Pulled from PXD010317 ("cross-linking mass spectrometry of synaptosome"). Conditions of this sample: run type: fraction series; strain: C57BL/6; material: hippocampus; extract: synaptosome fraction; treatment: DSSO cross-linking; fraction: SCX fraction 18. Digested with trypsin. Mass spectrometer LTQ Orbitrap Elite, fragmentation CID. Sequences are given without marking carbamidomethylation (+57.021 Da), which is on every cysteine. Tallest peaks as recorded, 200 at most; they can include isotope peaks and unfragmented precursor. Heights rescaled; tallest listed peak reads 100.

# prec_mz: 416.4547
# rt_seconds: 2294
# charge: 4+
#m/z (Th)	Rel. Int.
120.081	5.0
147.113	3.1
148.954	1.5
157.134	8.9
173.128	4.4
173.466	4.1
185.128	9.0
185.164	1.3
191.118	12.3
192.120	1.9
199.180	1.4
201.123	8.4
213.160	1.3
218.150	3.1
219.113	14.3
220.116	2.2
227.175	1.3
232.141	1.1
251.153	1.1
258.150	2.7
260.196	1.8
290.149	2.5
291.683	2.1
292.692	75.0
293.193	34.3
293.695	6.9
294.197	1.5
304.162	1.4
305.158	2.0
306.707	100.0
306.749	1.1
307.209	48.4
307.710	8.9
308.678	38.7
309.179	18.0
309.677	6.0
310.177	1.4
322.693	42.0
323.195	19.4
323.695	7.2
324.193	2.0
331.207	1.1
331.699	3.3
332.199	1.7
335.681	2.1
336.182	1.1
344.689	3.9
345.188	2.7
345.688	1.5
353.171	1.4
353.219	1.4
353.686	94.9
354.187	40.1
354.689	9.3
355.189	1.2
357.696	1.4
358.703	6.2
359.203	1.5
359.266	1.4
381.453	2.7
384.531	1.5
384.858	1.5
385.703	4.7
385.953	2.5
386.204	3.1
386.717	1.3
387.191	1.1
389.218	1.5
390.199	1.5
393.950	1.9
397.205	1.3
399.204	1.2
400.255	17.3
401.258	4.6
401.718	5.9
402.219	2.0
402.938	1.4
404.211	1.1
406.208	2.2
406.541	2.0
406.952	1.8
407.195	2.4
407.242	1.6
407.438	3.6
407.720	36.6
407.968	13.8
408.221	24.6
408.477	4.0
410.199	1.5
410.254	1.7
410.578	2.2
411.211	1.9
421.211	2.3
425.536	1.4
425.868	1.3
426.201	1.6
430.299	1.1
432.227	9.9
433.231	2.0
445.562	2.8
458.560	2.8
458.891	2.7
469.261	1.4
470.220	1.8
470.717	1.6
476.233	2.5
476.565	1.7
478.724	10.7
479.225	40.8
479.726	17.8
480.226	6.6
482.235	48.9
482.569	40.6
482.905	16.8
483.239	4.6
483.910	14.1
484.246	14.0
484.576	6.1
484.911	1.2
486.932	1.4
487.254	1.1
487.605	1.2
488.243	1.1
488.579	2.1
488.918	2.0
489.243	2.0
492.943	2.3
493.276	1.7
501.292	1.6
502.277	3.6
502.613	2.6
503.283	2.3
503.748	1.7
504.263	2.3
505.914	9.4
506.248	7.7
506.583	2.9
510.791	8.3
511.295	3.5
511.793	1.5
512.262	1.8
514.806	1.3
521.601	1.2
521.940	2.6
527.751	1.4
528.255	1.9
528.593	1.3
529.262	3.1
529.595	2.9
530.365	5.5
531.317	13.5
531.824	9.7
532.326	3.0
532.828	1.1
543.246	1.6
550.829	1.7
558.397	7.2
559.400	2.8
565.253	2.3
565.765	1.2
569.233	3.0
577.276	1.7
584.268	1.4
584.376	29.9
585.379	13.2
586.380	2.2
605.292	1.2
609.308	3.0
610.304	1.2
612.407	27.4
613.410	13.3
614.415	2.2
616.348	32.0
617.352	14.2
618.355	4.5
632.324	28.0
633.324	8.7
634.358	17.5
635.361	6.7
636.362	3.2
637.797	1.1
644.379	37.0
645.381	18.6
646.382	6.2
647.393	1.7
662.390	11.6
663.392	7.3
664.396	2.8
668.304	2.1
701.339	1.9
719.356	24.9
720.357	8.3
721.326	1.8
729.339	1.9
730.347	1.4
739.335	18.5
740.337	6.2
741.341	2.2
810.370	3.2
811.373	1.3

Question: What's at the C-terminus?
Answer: That is arginine (R).

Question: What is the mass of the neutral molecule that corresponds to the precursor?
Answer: 1661.790 Da, the result of (m/z minus 1.00728) times 4.

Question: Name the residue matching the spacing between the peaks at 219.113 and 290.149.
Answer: Gap 71.036: alanine (A), residue mass 71.037.

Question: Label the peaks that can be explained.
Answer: immonium F at 120.081, a2 at 191.118, a2 isotope at 192.120, b2 at 219.113, b2 isotope at 220.116, b3 at 290.149, y5++ at 305.158, y6++ at 353.686, y6++ isotope at 354.187, y6++ 2nd isotope at 354.689, y6++ 3rd isotope at 355.189, b4 at 389.218, y11+++ at 425.536, y11+++ isotope at 425.868, y11+++ 2nd isotope at 426.201, y12+++ at 458.560, y12+++ isotope at 458.891, b9-H2O++ at 470.220, b9-H2O++ isotope at 470.717, b9++ at 479.225, b9++ isotope at 479.726, b9++ 2nd isotope at 480.226, y13+++ at 482.235, y13+++ isotope at 482.569, y13+++ 2nd isotope at 482.905, y13+++ 3rd isotope at 483.239, y14+++ at 505.914, y14+++ isotope at 506.248, y14+++ 2nd isotope at 506.583, y4 at 512.262, b10++ at 527.751, y5 at 609.308, y11++ at 637.797

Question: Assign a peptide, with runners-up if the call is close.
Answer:
- FAAVTHSQDPPAEHR, 95%